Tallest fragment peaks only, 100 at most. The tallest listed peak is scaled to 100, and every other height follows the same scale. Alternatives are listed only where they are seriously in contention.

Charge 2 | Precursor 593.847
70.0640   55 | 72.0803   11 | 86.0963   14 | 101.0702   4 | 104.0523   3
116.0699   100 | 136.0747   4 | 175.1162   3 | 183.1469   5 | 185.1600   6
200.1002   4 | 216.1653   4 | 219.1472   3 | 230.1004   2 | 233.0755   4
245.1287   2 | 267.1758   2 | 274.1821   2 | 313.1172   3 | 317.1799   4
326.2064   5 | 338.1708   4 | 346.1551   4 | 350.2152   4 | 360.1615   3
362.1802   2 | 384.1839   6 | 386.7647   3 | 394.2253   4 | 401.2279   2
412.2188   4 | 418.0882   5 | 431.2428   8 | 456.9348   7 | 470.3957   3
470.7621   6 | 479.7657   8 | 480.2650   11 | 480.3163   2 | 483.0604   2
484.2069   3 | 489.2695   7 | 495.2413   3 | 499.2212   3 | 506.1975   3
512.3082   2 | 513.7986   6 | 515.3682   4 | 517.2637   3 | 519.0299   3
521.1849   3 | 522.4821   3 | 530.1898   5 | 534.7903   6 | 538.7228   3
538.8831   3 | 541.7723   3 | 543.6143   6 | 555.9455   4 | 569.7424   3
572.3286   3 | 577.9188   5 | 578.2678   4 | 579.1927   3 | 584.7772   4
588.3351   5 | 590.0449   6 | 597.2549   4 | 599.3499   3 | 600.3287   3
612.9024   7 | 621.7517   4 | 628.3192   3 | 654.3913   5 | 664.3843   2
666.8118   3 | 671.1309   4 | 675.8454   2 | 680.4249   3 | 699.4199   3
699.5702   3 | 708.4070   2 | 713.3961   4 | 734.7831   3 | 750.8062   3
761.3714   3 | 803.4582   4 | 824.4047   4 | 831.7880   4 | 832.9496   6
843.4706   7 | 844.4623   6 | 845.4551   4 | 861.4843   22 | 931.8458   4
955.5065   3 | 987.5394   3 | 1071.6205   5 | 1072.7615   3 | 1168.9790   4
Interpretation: ATGK(carb)VVVYPIP
Confidence: 0.85
Modified residues: carbamylation on K4 | Calculated mass: 1185.6758 Da | Bond coverage: 5 of 10
Ions assigned: 116.0699 [y1] | 326.2064 [y3] | 489.2695 [y4] | 588.3351 [y5] | 599.3499 [b6] | 861.4843 [b8] | 431.2428 [b8(2+)] | 479.7657 [b9(2+)] | 1071.6205 [b10] | 384.1839 [b4-NH3] | 843.4706 [b8-H2O] | 844.4623 [b8-NH3] | 470.7621 [b9-H2O(2+)] | 70.0640 [P immonium] | 72.0803 [V immonium] | 86.0963 [L/I immonium] | 136.0747 [Y immonium]

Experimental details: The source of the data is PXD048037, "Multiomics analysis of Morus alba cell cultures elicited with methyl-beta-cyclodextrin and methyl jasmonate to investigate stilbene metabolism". The sample under study is from Morus alba. Sample conditions: material: suspension culture cells; extract: total protein, phenol extraction, tryptic digest. enzyme=trypsin. Acquisition details: instrument 6550 iFunnel Q-TOF LC/MS, fragmentation CID.